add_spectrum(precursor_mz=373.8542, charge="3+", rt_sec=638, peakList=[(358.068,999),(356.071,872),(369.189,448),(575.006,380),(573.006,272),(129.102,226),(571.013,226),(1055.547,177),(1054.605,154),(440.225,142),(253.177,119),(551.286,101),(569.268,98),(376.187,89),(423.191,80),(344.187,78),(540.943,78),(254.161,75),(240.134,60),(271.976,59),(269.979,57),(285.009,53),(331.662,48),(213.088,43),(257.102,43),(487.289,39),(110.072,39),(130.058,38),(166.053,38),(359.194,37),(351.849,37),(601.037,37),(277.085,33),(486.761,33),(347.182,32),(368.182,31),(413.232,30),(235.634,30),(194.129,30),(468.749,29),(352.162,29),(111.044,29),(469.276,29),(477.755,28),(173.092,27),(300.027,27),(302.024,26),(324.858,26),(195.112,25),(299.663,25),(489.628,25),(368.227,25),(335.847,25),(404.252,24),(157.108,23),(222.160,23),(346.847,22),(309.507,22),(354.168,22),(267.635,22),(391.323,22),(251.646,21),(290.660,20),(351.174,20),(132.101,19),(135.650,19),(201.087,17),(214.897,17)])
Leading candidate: RPDAEKKEM(+15.99), probability 0.99
Modified residues: oxidation on M9; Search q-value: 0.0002; Protein: Actin-related protein 2/3 complex subunit 2 (ARPC2, O15144); Protein positions: 281-289; Precursor neutral mass: 1118.541 Da; Stretches of unproven order: R1-P2
Fragment annotation:
mz,ion
166.053,y1
254.161,b2
267.635,y4-NH3^2
277.085,y2-H2O
331.662,y5-H2O^2
344.187,y6-CH4SO^2
351.174,b3-H2O
352.162,b3-NH3
359.194,y3-CH4SO
368.182,prec-NH3^3
369.189,b3
376.187,y6^2
413.232,b7^2
423.191,y3
440.225,b4
468.749,b8-H2O^2
477.755,b8^2
487.289,y4-CH4SO
551.286,y4
569.268,b5

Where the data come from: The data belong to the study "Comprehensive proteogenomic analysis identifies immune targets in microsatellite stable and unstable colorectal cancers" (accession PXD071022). The sample material stems from Homo sapiens. No protease was used to prepare these peptides. Instrument of acquisition: Orbitrap Ascend.